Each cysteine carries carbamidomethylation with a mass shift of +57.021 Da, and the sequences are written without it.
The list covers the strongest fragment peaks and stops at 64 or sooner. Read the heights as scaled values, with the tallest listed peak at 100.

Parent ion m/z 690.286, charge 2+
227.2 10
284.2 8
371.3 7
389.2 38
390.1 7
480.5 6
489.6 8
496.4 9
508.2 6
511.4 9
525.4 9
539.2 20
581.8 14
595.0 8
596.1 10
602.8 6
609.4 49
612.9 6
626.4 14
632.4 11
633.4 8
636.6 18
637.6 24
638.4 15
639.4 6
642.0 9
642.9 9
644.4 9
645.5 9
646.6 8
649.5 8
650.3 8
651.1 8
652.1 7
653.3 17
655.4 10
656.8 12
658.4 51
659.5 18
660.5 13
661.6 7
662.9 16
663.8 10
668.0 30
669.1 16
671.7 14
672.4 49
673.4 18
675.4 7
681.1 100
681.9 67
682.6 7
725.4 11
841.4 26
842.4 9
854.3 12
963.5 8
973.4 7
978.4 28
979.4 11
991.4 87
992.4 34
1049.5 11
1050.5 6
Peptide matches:
- GCLAHGEEHPEGS: confident, 99%
Elemental formula: C55H82N18O22S
Cleavages seen: 8 of 12
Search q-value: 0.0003
Specificity: one end was not made by the enzyme
Order not shown by the fragments: G1-C2, G6-E7, P10-E11, G12-S13
Fragment annotation:
  389.2 y4
  655.4 y6
  841.4 y8
  978.4 y9
  1049.5 y10
  525.4 y10++
  581.8 y11++
  539.2 b5
  725.4 b7
  854.3 b8
  991.4 b9
  496.4 b9++
  609.4 b11++
  371.3 y4-H2O
  508.2 y5-H2O
  973.4 b9-H2O
  681.1 prec-H2O++
  390.1 y4 13C
  842.4 y8 13C
  979.4 y9 13C
  992.4 b9 13C
  1050.5 y10 13C

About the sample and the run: Note that the data were acquired on Orbitrap Fusion ETD with CID fragmentation. Low-resolution MS/MS; allow 0.5 m/z on fragment masses. Material: synthetic peptides.